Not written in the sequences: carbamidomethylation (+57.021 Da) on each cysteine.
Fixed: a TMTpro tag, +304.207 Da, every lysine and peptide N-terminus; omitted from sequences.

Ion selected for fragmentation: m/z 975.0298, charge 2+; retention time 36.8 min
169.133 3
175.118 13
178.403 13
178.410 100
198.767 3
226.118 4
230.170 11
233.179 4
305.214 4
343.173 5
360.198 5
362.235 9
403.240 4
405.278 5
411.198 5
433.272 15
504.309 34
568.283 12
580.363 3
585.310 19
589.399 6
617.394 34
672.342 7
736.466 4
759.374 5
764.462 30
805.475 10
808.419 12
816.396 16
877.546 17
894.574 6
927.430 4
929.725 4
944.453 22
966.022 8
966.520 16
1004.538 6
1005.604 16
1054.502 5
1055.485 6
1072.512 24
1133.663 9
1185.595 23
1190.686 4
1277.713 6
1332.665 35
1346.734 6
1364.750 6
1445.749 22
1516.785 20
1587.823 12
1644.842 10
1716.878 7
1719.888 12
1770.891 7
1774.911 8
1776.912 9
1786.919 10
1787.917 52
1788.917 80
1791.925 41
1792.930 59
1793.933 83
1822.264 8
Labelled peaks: 175.118 -> y1 | 226.118 -> internal PQ | 305.214 -> whole tag | 343.173 -> y3-NH3 | 360.198 -> y3 | 362.235 -> b1 | 405.278 -> a2 | 411.198 -> internal PQGQ | 433.272 -> b2 | 504.309 -> b3 | 568.283 -> y5-NH3 | 585.310 -> y5 | 589.399 -> a4 | 617.394 -> b4 | 672.342 -> y6 | 736.466 -> a5 | 759.374 -> y7 | 764.462 -> b5 | 816.396 -> y8 | 877.546 -> b6 | 927.430 -> y9-NH3 | 944.453 -> y9 | 966.022 -> precursor-H2O^2+ | 966.520 -> precursor-NH3^2+ | 1005.604 -> b7 | 1054.502 -> y10-H2O | 1055.485 -> y10-NH3 | 1072.512 -> y10 | 1133.663 -> b8 | 1185.595 -> y11 | 1190.686 -> b9 | 1277.713 -> b10 | 1332.665 -> y12 | 1346.734 -> b11-H2O | 1364.750 -> b11 | 1445.749 -> y13 | 1516.785 -> y14 | 1587.823 -> y15
Putative peptide: GAALFLQQGSSPQGQR (confident)
Formula: C78[13C]7H138N24[15N]2O26
Calculated monoisotopic mass: 1948.0451 Da
Cleavages seen: 13 of 15
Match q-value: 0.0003
Precursor neutral mass: 1948.045 Da
Residues whose order the peaks leave open: P12-Q13, G14-Q15

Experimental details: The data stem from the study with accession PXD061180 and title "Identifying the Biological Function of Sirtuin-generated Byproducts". Source organism: Homo sapiens. Sample conditions: strain: HCT116; material: cell lysate; extract: soluble fraction after 48-58 °C heat gradient; multiplexed treatments: water control, O-acetyl-ADP-ribose, ADP-ribose, nicotinamide, NAD, AMP (1 mM each). Digest: trypsin. Fragment spectra were generated by HCD and measured on Orbitrap Fusion Lumos.